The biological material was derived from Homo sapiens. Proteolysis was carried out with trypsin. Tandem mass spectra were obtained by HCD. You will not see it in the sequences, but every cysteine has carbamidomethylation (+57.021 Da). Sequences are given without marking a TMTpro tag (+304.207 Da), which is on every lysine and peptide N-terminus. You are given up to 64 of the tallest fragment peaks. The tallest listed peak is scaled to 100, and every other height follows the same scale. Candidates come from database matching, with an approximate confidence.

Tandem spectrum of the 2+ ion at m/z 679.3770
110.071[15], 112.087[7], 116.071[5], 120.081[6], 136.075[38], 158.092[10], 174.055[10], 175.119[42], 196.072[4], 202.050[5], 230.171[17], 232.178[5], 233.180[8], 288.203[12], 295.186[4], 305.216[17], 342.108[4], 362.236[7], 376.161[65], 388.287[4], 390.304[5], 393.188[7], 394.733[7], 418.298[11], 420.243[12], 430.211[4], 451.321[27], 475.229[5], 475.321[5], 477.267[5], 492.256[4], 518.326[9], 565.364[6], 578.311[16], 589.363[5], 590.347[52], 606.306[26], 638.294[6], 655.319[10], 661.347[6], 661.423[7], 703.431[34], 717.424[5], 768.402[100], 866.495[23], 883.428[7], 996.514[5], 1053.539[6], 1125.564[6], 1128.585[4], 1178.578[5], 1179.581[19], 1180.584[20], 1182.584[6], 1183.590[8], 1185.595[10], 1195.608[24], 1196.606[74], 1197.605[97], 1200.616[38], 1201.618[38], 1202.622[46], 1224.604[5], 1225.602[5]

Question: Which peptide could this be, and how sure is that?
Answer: GLDIYVW(diox)R
Confidence: 90%

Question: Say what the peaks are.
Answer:
112.087 imm. R-NH3
136.075 imm. Y
158.092 y1-NH3
175.119 y1
305.216 whole tag
362.236 b1
376.161 y2-NH3
393.188 y2
475.229 y3-NH3
475.321 b2
492.256 y3
590.347 b3
638.294 y4-NH3
655.319 y4
703.431 b4
768.402 y5
866.495 b5
883.428 y6
996.514 y7